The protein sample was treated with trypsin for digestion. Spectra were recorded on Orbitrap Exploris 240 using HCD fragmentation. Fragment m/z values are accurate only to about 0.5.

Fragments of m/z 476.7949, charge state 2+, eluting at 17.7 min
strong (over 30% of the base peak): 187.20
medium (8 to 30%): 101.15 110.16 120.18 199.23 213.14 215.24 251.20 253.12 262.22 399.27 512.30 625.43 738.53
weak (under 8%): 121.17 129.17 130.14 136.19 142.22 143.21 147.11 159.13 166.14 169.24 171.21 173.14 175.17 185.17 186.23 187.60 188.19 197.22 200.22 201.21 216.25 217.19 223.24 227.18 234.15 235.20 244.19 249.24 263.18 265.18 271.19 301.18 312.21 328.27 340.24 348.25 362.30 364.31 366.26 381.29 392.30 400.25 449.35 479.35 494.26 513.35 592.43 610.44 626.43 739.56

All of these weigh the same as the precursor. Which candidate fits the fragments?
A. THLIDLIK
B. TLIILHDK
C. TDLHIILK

B fits best. Looking at matched b and y ions, we get 3 for A, 8 for B and 4 for C.

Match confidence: 0.99
Annotation: 110.16 [imm H] | 129.17 [y1-18] | 147.11 [y1] | 187.20 [a2] | 197.22 [b2-18] | 215.24 [b2] | 244.19 [y2-18] | 262.22 [y2] | 328.27 [b3] | 381.29 [y3-18] | 399.27 [y3] | 400.25 [y3 M+1] | 512.30 [y4] | 513.35 [y4 M+1] | 625.43 [y5] | 626.43 [y5 M+1] | 738.53 [y6] | 739.56 [y6 M+1]